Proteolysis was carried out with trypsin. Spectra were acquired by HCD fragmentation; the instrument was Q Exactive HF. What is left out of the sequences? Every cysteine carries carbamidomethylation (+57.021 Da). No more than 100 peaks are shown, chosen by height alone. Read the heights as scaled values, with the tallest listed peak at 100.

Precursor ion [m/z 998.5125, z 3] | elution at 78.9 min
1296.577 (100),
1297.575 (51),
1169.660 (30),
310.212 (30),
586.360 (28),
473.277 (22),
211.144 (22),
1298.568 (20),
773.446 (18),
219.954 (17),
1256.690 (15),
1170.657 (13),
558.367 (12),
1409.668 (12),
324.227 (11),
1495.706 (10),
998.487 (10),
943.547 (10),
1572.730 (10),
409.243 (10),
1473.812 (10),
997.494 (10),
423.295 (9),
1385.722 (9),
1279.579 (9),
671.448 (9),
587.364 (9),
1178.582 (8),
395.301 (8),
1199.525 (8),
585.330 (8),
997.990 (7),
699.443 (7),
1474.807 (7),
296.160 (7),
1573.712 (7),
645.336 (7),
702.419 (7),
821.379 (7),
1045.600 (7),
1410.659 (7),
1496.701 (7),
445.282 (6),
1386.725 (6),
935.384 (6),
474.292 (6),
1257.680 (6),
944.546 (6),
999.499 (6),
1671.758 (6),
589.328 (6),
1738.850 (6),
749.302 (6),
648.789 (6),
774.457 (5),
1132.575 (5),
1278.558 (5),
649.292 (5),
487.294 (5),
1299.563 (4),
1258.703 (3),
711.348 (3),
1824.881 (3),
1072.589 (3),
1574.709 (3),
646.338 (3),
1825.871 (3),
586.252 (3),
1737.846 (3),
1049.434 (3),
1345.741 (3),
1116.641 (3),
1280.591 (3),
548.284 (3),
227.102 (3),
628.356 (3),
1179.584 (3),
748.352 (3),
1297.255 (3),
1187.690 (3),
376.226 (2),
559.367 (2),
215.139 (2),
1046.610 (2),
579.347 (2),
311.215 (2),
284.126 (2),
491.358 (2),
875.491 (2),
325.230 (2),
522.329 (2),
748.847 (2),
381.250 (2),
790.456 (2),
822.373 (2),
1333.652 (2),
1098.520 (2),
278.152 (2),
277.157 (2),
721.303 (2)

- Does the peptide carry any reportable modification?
  No modification to report.

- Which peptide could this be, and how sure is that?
  YDGTDLRPFITTDIESPEGIAIDVISR, probability 99%

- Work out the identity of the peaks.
  internal PEG 284.126; y11^2+ 585.330; y5 589.328; y6 702.419; b13^2+ 748.352; b13^2+ isotope 748.847; y7 773.446; y7 isotope 774.457; b7 821.379; y9 943.547; y9 isotope 944.546; y10 1072.589; y11 1169.660; y11 isotope 1170.657; b10 1178.582; b10 isotope 1179.584; y12 1256.690; y13 1385.722; y13 isotope 1386.725; b13 1495.706; b13 isotope 1496.701; b15 1737.846; b15 isotope 1738.850; b16 1824.881; b16 isotope 1825.871

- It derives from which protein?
  Nidogen (Ndg, A1Z877), residues 1101 to 1127.

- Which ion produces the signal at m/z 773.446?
  Ion: y7. m/z: 773.446. Corresponds to the last 7 residues (AIDVISR), charge 1+.